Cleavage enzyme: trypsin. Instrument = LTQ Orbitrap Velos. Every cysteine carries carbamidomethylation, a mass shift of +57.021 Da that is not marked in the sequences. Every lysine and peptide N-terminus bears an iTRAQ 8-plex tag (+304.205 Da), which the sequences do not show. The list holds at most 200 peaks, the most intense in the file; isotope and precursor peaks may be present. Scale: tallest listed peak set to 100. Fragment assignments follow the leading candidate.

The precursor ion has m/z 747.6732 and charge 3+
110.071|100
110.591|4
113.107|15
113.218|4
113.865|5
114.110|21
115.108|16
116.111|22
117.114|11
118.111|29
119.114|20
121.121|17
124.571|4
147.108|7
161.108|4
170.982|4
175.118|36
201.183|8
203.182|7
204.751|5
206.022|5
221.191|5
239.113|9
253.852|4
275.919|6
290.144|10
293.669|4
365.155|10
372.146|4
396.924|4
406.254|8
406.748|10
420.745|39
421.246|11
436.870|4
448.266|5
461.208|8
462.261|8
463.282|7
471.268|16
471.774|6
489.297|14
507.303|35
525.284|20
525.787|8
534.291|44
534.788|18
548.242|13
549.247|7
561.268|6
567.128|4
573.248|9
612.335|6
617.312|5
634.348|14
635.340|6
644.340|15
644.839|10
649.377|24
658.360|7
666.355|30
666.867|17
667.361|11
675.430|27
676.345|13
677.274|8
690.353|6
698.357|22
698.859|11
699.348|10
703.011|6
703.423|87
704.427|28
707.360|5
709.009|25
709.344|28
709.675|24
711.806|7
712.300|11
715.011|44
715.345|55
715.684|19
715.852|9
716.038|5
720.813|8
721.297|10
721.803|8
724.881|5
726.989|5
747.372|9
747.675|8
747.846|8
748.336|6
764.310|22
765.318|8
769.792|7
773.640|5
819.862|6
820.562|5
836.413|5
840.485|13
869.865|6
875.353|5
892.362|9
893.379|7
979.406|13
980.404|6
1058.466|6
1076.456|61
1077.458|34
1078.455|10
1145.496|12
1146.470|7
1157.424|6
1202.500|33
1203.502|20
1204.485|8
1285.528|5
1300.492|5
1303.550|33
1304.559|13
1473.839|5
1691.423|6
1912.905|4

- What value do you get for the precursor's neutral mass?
  The expression (m/z − 1.00728) × 3 evaluates to 2239.998 Da.

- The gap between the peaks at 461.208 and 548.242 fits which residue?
  The two peaks differ by 87.034; this matches serine (S), residue mass 87.032.

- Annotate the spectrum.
  175.118 is y1; 290.144 is y2; 461.208 is y4; 548.242 is y5; 677.274 is y6; 764.310 is y7; 892.362 is y8; 979.406 is y9; 1076.456 is y10; 1300.492 is y12; 769.792 is y14++; 406.254 is b1; 507.303 is b2; 703.423 is b4; 840.485 is b5; 420.745 is b5++; 471.268 is b6++; 875.353 is y8-NH3; 573.248 is y11-H3PO4++; 1202.500 is y12-H3PO4; 1303.550 is y13-H3PO4; 720.813 is y14-H3PO4++; 489.297 is b2-H2O; 462.261 is b6-H2O++; 534.291 is b8-H3PO4++; 690.353 is b11-H3PO4++; 675.430 is a4; 715.011 is precursor-H3PO4+++; 747.675 is precursor+++; 239.113 is int HT; 110.071 is H immonium; 113.107 is reporter; 114.110 is reporter; 115.108 is reporter; 116.111 is reporter; 117.114 is reporter; 118.111 is reporter; 119.114 is reporter; 121.121 is reporter; 421.246 is b5++ isotope; 471.774 is b6++ isotope; 534.788 is b8-H3PO4++ isotope; 549.247 is y5 isotope; 704.427 is b4 isotope; 715.345 is precursor-H3PO4+++ isotope; 715.684 is precursor-H3PO4+++ 2nd isotope; 765.318 is y7 isotope; 980.404 is y9 isotope; 1077.458 is y10 isotope; 1078.455 is y10 2nd isotope; 1203.502 is y12-H3PO4 isotope; 1304.559 is y13-H3PO4 isotope

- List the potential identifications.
  TTPVHTGS[Phospho]PSQSESGNDR
Reliability: almost certain, 99%
Competing matches: none

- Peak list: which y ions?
  y1, y2, y4, y5, y6, y7, y8, y9, y10, y12 and y14.

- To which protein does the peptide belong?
  MJ1316 RNA cyclic group end recognition domain-containing protein (PHATR_46676, B5Y3F1), residues 168 to 185.

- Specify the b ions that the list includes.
  b1, b2, b4, b5 and b6.